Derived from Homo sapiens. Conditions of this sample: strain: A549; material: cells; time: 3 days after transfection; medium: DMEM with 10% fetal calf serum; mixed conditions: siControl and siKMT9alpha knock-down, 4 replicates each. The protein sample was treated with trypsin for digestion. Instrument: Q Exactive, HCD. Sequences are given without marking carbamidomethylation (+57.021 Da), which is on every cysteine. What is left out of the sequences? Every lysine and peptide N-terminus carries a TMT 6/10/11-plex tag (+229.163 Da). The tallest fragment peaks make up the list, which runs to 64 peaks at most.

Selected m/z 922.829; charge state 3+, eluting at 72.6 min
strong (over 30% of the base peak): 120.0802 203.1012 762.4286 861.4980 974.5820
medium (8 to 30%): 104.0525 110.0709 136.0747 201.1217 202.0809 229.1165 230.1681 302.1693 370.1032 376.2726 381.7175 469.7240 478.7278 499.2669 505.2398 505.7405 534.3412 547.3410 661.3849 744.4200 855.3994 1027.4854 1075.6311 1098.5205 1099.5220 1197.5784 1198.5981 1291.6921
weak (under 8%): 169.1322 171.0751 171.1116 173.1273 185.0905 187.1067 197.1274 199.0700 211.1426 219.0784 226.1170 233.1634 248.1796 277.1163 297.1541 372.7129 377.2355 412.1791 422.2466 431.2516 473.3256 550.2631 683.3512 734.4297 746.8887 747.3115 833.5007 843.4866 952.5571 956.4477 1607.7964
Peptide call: FGLNTVLTTDNSDLFINSIGIVPS
Assignment confidence: 90%
Molecular formula: C122[13C]4H201N28[15N]O40 | Matched intensity: 56% | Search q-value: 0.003 | Observed mass: 2765.465 Da | Order taken from the database: G2-L3, T9-D10, N11-D13, L14-I21, P23-S24
Fragment annotation: 120.0802 = Imm-F | 169.1322 = int VP-CO | 171.1116 = int GL | 173.1273 = int TV-CO | 185.0905 = y2-H2O | 197.1274 = int VP | 201.1217 = int TV | 202.0809 = int NS | 203.1012 = y2 | 229.1165 = int DL | 230.1681 = tag ion | 302.1693 = y3 | 377.2355 = b1 | 547.3410 = b3 | 661.3849 = b4 | 744.4200 = b5-H2O | 762.4286 = b5 | 833.5007 = a6 | 843.4866 = b6-H2O | 861.4980 = b6 | 974.5820 = b7 | 1075.6311 = b8 | 1291.6921 = b10 | 1607.7964 = b13